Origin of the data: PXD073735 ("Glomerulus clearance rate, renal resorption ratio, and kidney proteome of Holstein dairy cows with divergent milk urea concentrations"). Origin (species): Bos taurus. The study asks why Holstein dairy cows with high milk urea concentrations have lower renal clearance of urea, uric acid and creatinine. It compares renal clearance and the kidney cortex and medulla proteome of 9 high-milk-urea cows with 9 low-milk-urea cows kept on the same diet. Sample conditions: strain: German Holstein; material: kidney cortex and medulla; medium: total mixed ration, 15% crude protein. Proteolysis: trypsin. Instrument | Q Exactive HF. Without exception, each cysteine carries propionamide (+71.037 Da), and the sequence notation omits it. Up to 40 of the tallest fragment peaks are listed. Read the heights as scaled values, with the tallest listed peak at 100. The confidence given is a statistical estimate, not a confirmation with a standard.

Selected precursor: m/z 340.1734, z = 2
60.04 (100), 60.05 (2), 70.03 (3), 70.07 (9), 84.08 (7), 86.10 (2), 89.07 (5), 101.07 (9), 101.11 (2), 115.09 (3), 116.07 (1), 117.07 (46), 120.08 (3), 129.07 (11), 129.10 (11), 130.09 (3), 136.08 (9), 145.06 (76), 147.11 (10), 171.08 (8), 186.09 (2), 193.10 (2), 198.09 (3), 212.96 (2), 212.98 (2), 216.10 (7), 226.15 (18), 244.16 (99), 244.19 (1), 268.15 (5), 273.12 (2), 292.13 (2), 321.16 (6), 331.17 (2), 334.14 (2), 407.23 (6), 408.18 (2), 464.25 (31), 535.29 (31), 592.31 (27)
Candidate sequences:
1. SGAGYPK	99%
Modified residues: none | Chemical formula: C30H46N8O10 | Calculated monoisotopic mass: 678.3337 Da | Precursor mass error: -2.1 ppm | Explained intensity: 92% | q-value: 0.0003 | Precursor neutral mass: 678.332 Da | Residues whose order the peaks leave open: none
Annotation:
| m/z | ion |
|---|---|
| 60.04 | a1 |
| 70.07 | imm P |
| 84.08 | imm K-NH3 |
| 101.07 | internal GA-CO |
| 101.11 | imm K |
| 117.07 | a2 |
| 129.07 | internal GA |
| 129.10 | y1-H2O |
| 130.09 | y1-NH3 |
| 136.08 | imm Y |
| 145.06 | b2 |
| 147.11 | y1 |
| 186.09 | internal GAG |
| 198.09 | b3-H2O |
| 216.10 | b3 |
| 226.15 | y2-H2O |
| 244.16 | y2 |
| 268.15 | y5^2 |
| 273.12 | b4 |
| 292.13 | internal AGY |
| 331.17 | precursor-H2O^2 |
| 407.23 | y3 |
| 464.25 | y4 |
| 535.29 | y5 |
| 592.31 | y6 |